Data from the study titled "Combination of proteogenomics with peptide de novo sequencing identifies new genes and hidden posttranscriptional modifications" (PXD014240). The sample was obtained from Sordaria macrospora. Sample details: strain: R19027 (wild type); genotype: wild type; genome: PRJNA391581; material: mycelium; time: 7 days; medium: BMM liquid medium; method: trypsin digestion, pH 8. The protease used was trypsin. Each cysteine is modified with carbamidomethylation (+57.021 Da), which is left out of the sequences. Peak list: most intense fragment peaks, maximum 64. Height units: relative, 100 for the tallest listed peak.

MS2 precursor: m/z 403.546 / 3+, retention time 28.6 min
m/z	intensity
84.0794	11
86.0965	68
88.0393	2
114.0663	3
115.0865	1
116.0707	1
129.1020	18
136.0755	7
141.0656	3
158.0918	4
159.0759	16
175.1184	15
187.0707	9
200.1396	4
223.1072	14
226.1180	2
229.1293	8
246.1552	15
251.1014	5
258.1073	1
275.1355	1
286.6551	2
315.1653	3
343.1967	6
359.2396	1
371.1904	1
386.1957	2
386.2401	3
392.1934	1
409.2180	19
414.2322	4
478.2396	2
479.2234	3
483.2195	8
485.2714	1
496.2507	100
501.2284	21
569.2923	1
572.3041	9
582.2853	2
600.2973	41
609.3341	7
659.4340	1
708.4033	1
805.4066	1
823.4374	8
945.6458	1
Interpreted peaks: imm K-NH3 (84.08); imm L/I (86.10); a1 (88.04); imm Y (136.08); y1-NH3 (158.09); a2 (159.08); y1 (175.12); b2 (187.07); int. AK (200.14); int. SY-CO (223.11); y2-NH3 (229.13); y2 (246.16); int. SY (251.10); b3 (258.11); int. AKD (315.17); int. KDV (343.20); y3-NH3 (392.19); y3 (409.22); int. AKDV (414.23); y4-H2O (478.24); y4-NH3 (479.22); b5-H2O (483.22); y4 (496.25); b5 (501.23); a6 (572.30); b6-H2O (582.29); b6 (600.30); y5 (609.33); y6 (708.40)
Peptide: DAAKDVISYAR
Certainty: very strong
Modified residues: none | Theoretical neutral mass: 1207.6197 Da | Backbone bonds with an ion: 8 of 10 | Precursor neutral mass: 1207.616 Da